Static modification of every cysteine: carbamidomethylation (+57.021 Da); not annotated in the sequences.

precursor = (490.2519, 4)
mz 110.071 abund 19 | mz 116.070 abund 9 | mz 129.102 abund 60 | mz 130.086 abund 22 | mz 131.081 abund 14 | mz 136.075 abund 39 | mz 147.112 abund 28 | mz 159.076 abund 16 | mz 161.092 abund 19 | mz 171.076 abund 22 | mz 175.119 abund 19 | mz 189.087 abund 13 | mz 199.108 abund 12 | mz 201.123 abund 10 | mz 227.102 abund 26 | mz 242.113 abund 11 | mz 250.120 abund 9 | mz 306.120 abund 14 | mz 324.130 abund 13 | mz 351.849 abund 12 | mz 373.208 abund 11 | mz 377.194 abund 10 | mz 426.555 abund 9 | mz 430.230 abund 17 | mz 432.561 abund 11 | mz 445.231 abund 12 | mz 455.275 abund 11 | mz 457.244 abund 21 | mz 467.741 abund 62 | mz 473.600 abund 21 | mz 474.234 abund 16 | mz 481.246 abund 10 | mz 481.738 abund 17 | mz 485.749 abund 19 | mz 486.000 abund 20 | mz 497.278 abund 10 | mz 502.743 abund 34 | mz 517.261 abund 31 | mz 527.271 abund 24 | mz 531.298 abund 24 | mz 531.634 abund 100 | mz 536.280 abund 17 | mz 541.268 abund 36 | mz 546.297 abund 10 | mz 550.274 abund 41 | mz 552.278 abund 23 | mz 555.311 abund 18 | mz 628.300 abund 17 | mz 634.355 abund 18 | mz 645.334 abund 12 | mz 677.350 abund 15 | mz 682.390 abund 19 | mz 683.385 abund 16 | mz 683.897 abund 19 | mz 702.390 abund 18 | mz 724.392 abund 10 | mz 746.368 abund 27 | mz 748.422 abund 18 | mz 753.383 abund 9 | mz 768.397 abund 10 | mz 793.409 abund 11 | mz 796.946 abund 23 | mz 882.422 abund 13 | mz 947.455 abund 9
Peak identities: y1 +K (147.112); y3 +PE (373.208); y4 +G (430.230); y5 +S (517.261); y7 +TQ (746.368); y14^2+ (768.397); b3 +EGH (324.130); b9^2+ (481.738); b10^2+ +H (550.274); b13^3+ +ITQ (481.246); y1-18 (129.102); y1-17 (130.086); y6-17 (628.300); b3-18 (306.120); b10-18^2+ (541.268); a2 (159.076); p-18^4+ (485.749); p-17^4+ (486.000); int(SGP) (242.113); imm H (110.071)
Likeliest peptide: EGHVAQSRPHITQSGPEK, probability 0.99
PTMs: none | Formula: C82H132N28O28 | Theoretical neutral mass: 1956.9766 Da | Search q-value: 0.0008 | Precursor neutral mass: 1956.978 Da | Order not fixed by the main ion series: E1-H3, A5-P9, T12-Q13, P16-E17

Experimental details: The analysed material came from Mus musculus. Sample conditions: material: keratinocytes; genotype: Cre-inducible TurboID-MAP3K1 transgenic. Proteins were subjected to digestion with trypsin. Measured on Orbitrap Eclipse (HCD).